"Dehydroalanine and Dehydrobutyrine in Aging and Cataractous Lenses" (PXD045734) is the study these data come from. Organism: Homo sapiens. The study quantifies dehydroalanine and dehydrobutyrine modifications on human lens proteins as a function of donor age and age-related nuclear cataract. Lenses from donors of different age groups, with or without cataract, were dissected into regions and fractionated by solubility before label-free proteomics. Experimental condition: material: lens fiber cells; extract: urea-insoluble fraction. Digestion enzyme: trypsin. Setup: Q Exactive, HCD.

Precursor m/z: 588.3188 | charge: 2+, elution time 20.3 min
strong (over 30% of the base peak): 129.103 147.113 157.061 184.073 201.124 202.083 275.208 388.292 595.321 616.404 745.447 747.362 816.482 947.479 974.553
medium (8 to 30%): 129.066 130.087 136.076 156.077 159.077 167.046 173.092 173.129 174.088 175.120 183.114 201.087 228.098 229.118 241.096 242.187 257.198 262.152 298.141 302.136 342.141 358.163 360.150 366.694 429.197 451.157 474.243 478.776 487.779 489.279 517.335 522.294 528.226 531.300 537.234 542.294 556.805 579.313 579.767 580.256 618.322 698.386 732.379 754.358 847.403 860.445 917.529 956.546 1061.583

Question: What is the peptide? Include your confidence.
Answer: [Carbamidomethyl]-GSGTAEVELKK
Estimated confidence: 0.85

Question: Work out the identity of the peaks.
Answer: 974.553 = y9+; 129.103 = y1-H2O+; 816.482 = y7+; 202.083 = b2+; 745.447 = y6+; 201.124 = int(EV-CO); 147.113 = y1+; 184.073 = b2-H2O+; 275.208 = y2+; 616.404 = y5+; 388.292 = y3+; 579.313 = prec-H2O++; 917.529 = y8+; 517.335 = y4+; 531.300 = y10++; 342.141 = b4-H2O+; 174.088 = a2+; 130.087 = y1-NH3+; 229.118 = int(EV); 242.187 = int(LK); 522.294 = y10-H2O++; 173.092 = int(TA); 201.087 = int(AE); 302.136 = int(TAE); 241.096 = b3-H2O+; 487.779 = y9++; 1061.583 = y10+; 358.163 = int(EVE); 956.546 = y9-H2O+; 429.197 = int(AEVE); 360.150 = b4+; 478.776 = y9-H2O++; 257.198 = y2-H2O+; 159.077 = int(GT)

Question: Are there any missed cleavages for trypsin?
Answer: Missed cleavage count: 1; located after K10.

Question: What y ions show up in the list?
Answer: y1, y2, y3, y4, y5, y6, y7, y8, y9 and y10.

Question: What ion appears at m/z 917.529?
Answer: Peak at m/z 917.529, assigned y8+: the last 8 residues (TAEVELKK), charge 1+.